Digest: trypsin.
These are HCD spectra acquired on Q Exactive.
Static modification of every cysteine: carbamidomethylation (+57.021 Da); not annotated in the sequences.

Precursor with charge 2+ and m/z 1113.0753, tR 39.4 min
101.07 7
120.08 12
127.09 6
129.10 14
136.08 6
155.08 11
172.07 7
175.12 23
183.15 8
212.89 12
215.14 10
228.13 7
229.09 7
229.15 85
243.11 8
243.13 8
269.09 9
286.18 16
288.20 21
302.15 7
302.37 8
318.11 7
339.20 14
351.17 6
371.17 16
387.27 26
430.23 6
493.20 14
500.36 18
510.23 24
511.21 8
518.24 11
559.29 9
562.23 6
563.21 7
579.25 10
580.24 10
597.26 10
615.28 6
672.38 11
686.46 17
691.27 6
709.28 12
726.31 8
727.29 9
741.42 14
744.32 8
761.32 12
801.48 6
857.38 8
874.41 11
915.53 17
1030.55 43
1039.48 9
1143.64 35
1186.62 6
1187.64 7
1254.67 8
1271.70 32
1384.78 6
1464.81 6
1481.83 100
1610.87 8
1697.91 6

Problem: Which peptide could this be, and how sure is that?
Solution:
  ELGNNSEPIQIDNDSVIVLR	99%

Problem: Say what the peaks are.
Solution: immonium Q at 101.07, internal GN at 172.07, y1+ at 175.12, a2+ at 215.14, internal NN at 229.09, b2+ at 243.13, y2+ at 288.20, internal PIQ at 339.20, y3+ at 387.27, y4+ at 500.36, b5-H2O+ at 510.23, b5-NH3+ at 511.21, b6-H2O+ at 597.26, b6+ at 615.28, y6+ at 686.46, b7-H2O+ at 726.31, b7-NH3+ at 727.29, y13++ at 741.42, b7+ at 744.32, y7+ at 801.48, y8+ at 915.53, y9+ at 1030.55, y10+ at 1143.64, y11-NH3+ at 1254.67, y11+ at 1271.70, y12+ at 1384.78, y13-NH3+ at 1464.81, y13+ at 1481.83, y14+ at 1610.87, y15+ at 1697.91

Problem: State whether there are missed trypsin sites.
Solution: It has none.

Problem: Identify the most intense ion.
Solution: That peak, m/z 1481.83, is y13+: the last 13 residues (PIQIDNDSVIVLR), charge 1+.

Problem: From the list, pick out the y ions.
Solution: y1, y2, y3, y4, y6, y7, y8, y9, y10, y11, y12, y13, y14 and y15.

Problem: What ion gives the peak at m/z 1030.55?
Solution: The signal at m/z 1030.55 is annotated y9+: the last 9 residues (DNDSVIVLR), charge 1+.